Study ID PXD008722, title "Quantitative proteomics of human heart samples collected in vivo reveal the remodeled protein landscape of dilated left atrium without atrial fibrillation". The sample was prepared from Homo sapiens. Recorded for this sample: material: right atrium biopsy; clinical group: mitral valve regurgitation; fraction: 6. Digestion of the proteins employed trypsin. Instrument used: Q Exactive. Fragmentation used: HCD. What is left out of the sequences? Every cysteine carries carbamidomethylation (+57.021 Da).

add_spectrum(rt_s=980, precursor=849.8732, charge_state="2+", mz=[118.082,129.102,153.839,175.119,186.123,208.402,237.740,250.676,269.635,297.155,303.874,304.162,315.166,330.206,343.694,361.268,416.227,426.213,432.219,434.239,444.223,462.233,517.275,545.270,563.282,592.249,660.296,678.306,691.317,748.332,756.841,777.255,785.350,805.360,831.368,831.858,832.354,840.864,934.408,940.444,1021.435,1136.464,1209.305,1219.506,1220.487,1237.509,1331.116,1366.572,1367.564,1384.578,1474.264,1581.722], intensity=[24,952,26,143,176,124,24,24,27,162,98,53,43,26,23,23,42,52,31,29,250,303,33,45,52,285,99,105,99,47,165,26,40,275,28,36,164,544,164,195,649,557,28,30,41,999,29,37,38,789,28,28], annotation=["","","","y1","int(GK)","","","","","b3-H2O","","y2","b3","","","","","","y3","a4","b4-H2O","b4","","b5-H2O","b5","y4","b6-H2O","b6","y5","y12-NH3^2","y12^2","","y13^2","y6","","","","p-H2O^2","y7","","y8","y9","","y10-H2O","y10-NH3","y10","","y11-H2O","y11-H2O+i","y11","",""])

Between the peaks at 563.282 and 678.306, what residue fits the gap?
The spacing of 115.024 matches aspartate (D), whose residue mass is 115.027.

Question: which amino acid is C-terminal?
R = arginine.

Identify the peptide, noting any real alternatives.
EGKFTDSENVCQER
Posterior probability: 99%
Other possibilities: none found

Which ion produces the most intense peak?
m/z 1237.509 corresponds to y10, i.e. the last 10 residues (TDSENVCQER), charge 1+.

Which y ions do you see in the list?
y1, y2, y3, y4, y5, y6, y7, y8, y9, y10, y11, y12 and y13.